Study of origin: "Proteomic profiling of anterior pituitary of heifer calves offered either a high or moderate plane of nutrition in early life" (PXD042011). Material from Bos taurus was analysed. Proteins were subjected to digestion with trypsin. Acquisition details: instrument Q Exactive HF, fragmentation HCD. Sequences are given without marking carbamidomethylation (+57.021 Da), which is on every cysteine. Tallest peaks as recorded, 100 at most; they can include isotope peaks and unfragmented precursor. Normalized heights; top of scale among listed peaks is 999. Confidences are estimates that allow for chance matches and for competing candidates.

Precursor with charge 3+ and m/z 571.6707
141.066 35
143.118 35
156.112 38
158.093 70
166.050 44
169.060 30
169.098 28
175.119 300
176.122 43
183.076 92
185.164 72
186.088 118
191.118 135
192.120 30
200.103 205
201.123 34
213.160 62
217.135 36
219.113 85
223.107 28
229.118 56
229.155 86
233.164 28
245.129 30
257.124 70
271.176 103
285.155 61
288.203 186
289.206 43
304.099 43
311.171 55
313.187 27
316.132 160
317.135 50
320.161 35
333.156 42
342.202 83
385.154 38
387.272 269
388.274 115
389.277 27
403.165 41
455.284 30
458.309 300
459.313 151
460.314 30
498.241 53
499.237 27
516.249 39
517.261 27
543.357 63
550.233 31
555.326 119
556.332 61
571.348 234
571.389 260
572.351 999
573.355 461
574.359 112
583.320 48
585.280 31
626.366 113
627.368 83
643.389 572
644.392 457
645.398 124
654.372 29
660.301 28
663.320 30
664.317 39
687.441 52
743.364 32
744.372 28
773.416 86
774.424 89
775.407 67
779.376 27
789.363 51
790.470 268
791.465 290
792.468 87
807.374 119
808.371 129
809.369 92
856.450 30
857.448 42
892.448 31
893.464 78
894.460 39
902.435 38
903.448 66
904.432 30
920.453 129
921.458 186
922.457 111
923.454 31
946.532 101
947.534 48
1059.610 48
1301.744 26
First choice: AQIVELLCVVEALKK
Reliability: 90%
Alternatives: none
Calculated mass: 1711.9906 Da
Share of listed intensity explained: 6%
Bonds covered: 6 of 14
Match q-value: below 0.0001
From protein: CD2 associated protein (CD2AP, A0A3Q1ME19)
Protein positions: 715-729
Protein's organism: Bos taurus
Neutral mass: 1711.990 Da
What each peak is:
687.441 y6
946.532 y8 +CV
1059.610 y9 +L
1301.744 y11 +EL
200.103 b2 +AQ
313.187 b3 +I
654.372 b6 +VEL
183.076 b2-NH3
947.534 y8 M+1
Likely co-fragmented peptide: FPAM(ox)SLSGLFANAVLR (3+), giving y1 175.119, b2 245.129, y2 288.203, y3 387.272, y4 458.309, b5 550.233, y5 572.351, y6 643.389, b6 663.320, b8 807.374, b9 920.453